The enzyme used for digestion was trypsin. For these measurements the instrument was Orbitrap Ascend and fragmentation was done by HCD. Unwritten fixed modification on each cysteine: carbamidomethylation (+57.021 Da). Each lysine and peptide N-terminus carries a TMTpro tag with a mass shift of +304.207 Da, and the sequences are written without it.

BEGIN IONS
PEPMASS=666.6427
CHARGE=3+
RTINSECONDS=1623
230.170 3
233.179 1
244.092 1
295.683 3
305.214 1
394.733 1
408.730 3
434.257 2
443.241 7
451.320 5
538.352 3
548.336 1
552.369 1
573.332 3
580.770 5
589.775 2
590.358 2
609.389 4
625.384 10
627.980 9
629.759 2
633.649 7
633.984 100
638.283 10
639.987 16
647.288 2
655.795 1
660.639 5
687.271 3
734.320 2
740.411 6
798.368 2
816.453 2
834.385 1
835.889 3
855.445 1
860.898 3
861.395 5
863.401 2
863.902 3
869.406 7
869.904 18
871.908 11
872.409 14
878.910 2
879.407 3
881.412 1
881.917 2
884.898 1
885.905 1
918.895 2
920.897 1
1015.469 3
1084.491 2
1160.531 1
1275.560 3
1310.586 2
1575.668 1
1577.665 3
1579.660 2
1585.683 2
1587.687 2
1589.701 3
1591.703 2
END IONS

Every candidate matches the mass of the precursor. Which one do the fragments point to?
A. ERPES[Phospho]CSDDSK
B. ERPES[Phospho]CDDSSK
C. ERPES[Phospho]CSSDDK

The answer is B, ERPES[Phospho]CDDSSK. Ion matches (b and y): 9 for A, 13 for B and 8 for C.

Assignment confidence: 99%
Marked peaks: 295.68 (b2++); 305.21 (cleaved tag); 408.73 (b4++); 434.26 (b1+); 443.24 (b5-H3PO4++); 451.32 (y1+); 538.35 (y2+); 573.33 (b2-NH3+); 580.77 (b7-H3PO4++); 590.36 (b2+); 625.38 (y3+); 629.76 (b7++); 633.98 (parent-H3PO4+++); 638.28 (b8-H3PO4++); 655.80 (y9-H3PO4++); 660.64 (parent-H2O+++); 687.27 (b8++); 740.41 (y4+); 816.45 (b4+); 855.45 (y5+); 1015.47 (y6+); 1084.49 (y7-H3PO4+); 1160.53 (b7-H3PO4+); 1275.56 (b8-H3PO4+); 1310.59 (y9-H3PO4+)